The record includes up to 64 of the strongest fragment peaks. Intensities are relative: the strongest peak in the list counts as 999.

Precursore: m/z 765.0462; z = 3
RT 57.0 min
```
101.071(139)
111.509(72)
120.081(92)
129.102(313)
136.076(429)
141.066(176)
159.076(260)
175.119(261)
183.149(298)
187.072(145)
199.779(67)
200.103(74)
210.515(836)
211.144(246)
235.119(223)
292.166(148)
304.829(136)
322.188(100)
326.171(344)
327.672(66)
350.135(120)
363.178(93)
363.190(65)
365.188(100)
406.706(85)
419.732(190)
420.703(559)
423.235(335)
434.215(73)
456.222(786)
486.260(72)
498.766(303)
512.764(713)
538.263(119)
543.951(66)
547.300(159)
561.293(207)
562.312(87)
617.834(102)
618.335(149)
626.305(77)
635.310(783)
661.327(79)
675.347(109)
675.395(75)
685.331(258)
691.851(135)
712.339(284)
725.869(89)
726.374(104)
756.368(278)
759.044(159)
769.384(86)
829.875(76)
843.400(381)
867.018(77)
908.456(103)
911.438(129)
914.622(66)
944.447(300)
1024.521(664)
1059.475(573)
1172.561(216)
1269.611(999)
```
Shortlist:
  GEYKPHQALPLDTSAFDTFR | 99%
Modified residues: none
Molecular formula: C104H153N27O32
Theoretical neutral mass: 2292.1175 Da
Precursor mass error: -0.3 ppm
Explained intensity: 80%
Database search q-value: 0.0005
Source protein: Penicillin-binding protein 2A (pbpA, P54488)
Residues: 466-485
Residues the ladder does not order: G1-E2, P5-H6
What each peak is: 175.119 = y(1), 322.188 = y(2), 423.235 = y(3), 538.263 = y(4), 685.331 = y(5), 756.368 = y(6), 843.400 = y(7), 944.447 = y(8), 1059.475 = y(9), 1172.561 = y(10), 1269.611 = y(11), 635.310 = y(11)++, 691.851 = y(12)++, 908.456 = y(16)++, 187.072 = b(2), 350.135 = b(3), 712.339 = b(6), 420.703 = b(7)++, 911.438 = b(8), 456.222 = b(8)++, 1024.521 = b(9), 512.764 = b(9)++, 561.293 = b(10)++, 617.834 = b(11)++, 675.347 = b(12)++, 725.869 = b(13)++, 769.384 = b(14)++, 626.305 = y(11)-H2O++, 159.076 = a(2), 759.044 = prec-H2O+++, 183.149 = int. LP-CO, 200.103 = int. QA, 211.144 = int. LP, 235.119 = int. PH, 292.166 = int. YK, 326.171 = int. PLD, 363.178 = int. PHQ, 434.215 = int. PHQA, 547.300 = int. PHQAL, 101.071 = imm Q, 120.081 = imm F, 136.076 = imm Y, 618.335 = b(11)++ 13C, 726.374 = b(13)++ 13C

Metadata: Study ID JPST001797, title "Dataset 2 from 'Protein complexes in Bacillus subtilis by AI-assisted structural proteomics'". Biological source: Bacillus subtilis subsp. subtilis str. 168. Conditions of this sample: strain: 168; material: cell debris (insoluble fraction); treatment: in-cell crosslinking with DSSO; fraction: SCX 14. The protease used was trypsin. Spectra were acquired on Q Exactive HF.